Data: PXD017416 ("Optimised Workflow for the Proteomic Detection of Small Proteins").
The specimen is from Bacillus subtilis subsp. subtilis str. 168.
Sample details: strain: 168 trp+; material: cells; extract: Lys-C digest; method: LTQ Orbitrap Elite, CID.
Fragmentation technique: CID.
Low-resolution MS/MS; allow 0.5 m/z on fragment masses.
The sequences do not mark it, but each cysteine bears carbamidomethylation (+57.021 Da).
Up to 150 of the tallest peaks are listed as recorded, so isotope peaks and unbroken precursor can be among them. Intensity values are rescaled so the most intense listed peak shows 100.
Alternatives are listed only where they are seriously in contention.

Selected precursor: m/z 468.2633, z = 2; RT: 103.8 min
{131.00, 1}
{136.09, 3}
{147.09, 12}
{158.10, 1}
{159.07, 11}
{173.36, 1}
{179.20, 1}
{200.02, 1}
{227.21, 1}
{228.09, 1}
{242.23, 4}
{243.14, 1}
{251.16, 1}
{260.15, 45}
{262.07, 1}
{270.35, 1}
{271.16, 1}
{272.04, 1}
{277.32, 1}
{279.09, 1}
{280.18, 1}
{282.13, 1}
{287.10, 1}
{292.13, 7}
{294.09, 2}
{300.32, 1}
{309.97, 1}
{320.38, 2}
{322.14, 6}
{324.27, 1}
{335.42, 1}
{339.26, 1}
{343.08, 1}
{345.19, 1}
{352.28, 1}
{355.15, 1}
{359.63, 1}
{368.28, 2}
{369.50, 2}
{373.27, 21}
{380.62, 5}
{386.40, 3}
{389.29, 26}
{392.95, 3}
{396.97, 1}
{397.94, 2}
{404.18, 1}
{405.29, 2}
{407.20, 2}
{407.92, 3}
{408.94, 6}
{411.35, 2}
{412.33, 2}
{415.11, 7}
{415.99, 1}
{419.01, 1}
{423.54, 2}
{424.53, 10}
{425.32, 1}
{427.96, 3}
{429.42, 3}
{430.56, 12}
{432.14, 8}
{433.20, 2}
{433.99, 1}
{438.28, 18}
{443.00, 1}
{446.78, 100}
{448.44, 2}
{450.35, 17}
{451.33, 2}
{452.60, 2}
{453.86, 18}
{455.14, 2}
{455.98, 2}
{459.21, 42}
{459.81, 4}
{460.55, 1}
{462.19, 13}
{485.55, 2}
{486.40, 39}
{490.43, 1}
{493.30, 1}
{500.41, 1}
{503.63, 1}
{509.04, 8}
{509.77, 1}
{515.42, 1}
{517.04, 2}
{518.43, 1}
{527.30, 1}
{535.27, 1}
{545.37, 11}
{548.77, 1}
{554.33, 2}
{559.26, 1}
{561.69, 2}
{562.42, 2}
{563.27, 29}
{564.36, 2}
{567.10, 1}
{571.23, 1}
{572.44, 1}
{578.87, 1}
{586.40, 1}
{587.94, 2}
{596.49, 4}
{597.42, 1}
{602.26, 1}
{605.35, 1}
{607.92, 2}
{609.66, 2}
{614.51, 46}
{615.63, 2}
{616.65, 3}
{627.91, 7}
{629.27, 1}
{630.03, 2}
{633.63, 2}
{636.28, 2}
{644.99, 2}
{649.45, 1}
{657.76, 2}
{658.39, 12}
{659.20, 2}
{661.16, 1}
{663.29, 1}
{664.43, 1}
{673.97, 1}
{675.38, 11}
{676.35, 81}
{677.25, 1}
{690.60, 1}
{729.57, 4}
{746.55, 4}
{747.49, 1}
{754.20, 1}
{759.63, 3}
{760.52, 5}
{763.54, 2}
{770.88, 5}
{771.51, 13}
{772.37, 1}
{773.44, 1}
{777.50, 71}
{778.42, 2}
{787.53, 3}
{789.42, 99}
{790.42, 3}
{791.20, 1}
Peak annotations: 136.09: imm Y; 147.09: y(1); 159.07: b(1); 242.23: y(2)-18; 260.15: y(2); 294.09: a(2); 322.14: b(2); 373.27: y(3); 389.29: y(6)^2; 432.14: b(3)-18; 450.35: b(3); 451.33: b(3) 13C; 459.21: precursor-18^2; 486.40: y(4); 563.27: b(4); 564.36: b(4) 13C; 614.51: y(5); 615.63: y(5) 13C; 658.39: b(5)-18; 659.20: b(5)-18 13C; 676.35: b(5); 677.25: b(5) 13C; 760.52: y(6)-17; 771.51: b(6)-18; 777.50: y(6); 778.42: y(6) 13C; 789.42: b(6); 790.42: b(6) 13C
Suggested sequence: (+43.01)-DYQLLLK
Match probability: 0.85
Runners-up: other [0.15]
Modified residues: carbamylation on the N-terminus
Elemental formula: C43H70N10O13
Precursor error: -0.4 ppm
Intensity explained: 61%
Protein: Protein YtsP (ytsP, O34553)
Location: 14-20